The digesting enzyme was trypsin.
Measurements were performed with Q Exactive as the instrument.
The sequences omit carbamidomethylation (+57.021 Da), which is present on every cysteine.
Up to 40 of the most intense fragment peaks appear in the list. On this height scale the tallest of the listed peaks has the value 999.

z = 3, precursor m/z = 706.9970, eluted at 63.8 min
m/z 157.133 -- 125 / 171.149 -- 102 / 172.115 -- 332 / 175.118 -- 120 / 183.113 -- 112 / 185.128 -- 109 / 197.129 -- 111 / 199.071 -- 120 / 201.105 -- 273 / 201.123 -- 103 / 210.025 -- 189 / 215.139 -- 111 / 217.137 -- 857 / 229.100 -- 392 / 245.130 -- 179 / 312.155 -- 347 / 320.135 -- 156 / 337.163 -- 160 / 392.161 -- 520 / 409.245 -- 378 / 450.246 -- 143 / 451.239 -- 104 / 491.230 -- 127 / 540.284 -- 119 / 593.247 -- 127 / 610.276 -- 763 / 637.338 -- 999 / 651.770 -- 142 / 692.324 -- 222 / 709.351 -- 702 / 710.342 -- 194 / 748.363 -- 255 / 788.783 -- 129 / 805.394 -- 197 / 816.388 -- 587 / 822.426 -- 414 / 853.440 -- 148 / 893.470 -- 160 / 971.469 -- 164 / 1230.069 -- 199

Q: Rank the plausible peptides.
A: QAHLCVLAANCDEPMYVK
Estimated confidence: 0.99

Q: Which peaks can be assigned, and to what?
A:
- 409.245: y(3)
- 540.284: y(4)
- 637.338: y(5)
- 337.163: b(3)
- 450.246: b(4)
- 610.276: b(5)
- 709.351: b(6)
- 822.426: b(7)
- 893.470: b(8)
- 748.363: y(6)-H2O
- 320.135: b(3)-NH3
- 593.247: b(5)-NH3
- 692.324: b(6)-NH3
- 805.394: b(7)-NH3
- 157.133: int(LA-CO)
- 185.128: int(LA)
- 201.105: int(PM-CO)
- 229.100: int(PM)
- 392.161: int(PMY)
- 491.230: int(PMYV)

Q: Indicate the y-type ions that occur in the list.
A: y3, y4 and y5.

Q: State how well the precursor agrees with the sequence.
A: A theoretical m/z of 706.9972 puts the error at -0.2 ppm.

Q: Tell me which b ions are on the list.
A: b3, b4, b5, b6, b7 and b8.